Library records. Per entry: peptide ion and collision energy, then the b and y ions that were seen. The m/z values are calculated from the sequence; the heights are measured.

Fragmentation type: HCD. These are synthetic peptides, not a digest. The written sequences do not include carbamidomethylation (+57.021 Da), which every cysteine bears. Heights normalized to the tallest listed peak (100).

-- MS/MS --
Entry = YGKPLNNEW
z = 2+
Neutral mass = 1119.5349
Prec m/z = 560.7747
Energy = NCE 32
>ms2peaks
#1 205.097(100) <y1>
#2 221.092(21) <b2>
#3 334.140(5) <y2>
#4 337.187(4) <b6(2+)>
#5 349.187(19) <b3>
#6 394.208(16) <b7(2+)>
#7 446.240(6) <b4>
#8 448.183(2) <y3>
#9 458.730(10) <b8(2+)>
#10 559.324(20) <b5>
#11 673.367(30) <b6>
#12 772.362(23) <y6>
#13 787.410(31) <b7>
#14 900.457(16) <y7>
#15 916.452(50) <b8>
#16 957.479(19) <y8>

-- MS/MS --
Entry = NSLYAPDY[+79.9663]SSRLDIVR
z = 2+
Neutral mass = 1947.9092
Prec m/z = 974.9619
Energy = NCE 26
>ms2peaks
#1 175.119(43) <y1>
#2 202.082(14) <b2>
#3 274.187(11) <y2>
#4 315.166(46) <b3>
#5 387.271(67) <y3>
#6 478.230(29) <b4>
#7 502.298(12) <y4>
#8 549.267(25) <b5>
#9 594.792(25) <y9(2+)>
#10 700.832(100) <y11(2+)>
#11 736.351(100) <y12(2+)>
#12 761.346(6) <b7>
#13 817.882(60) <y13(2+)>
#14 874.424(47) <y14(2+)>
#15 917.940(27) <y15(2+)>
#16 1188.577(27) <y9>
#17 1400.657(85) <y11>
#18 1471.694(35) <y12>
#19 1562.652(34) <b13>
#20 1634.757(12) <y13>
#21 1774.805(14) <b15>

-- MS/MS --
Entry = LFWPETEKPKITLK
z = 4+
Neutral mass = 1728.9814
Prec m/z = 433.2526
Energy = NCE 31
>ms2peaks
#1 147.113(19) <y1>
#2 260.197(8) <y2>
#3 261.160(10) <b2>
#4 350.242(4) <y6(2+)>
#5 353.225(1) <y9(3+)>
#6 361.245(11) <y3>
#7 414.289(6) <y7(2+)>
#8 428.590(36) <y11(3+)>
#9 447.239(2) <b3>
#10 474.329(4) <y4>
#11 478.811(2) <y8(2+)>
#12 490.617(4) <y12(3+)>
#13 529.334(25) <y9(2+)>
#14 544.292(4) <b4>
#15 593.856(16) <y10(2+)>
#16 602.424(2) <y5>
#17 642.382(100) <y11(2+)>
#18 699.476(27) <y6>
#19 735.422(2) <y12(2+)>
#20 827.571(7) <y7>
#21 956.614(3) <y8>
#22 1057.662(9) <y9>
#23 1186.704(1) <y10>